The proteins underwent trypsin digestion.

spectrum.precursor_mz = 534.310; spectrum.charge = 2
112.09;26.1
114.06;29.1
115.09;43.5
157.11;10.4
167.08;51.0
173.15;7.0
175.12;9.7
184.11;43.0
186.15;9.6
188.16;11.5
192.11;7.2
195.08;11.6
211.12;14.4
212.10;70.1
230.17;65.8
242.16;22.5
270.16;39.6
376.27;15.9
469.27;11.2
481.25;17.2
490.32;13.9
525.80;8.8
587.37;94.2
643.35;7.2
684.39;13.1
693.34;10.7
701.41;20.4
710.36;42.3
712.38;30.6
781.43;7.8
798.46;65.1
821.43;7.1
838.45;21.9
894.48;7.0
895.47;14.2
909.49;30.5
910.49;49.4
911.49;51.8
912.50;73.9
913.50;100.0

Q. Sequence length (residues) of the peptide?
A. Number of residues: 7.

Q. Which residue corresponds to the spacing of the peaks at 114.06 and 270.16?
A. They sit 156.10 apart, and that matches arginine (R) (residue mass 156.10).

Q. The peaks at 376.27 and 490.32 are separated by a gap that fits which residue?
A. The peaks are 114.05 apart, matching asparagine (N) with residue mass 114.04.

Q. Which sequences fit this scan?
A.
* [Acetyl]-ARPNPNK[TMT6plex] (0.99)

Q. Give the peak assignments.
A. 587.37 [y3]; 230.17 [cleaved tag]; 798.46 [y5]; 270.16 [b2]; 114.06 [b1]; 112.09 [imm(R-NH3)]; 242.16 [a2]; 701.41 [y4]; 481.25 [b4]; 376.27 [y1]; 490.32 [y2]; 684.39 [y4-NH3]; 469.27 [y6-NH3 2+]; 525.80 [precursor-NH3 2+]; 781.43 [y5-NH3]

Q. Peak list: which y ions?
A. y1, y2, y3, y4 and y5.

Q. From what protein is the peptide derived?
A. Photosystem II reaction center protein L (psbL, A0A0S2IDF3, Haematococcus lacustris), residues 2 to 8.

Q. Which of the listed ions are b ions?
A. b1, b2 and b4.

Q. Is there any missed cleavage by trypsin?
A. No missed cleavages.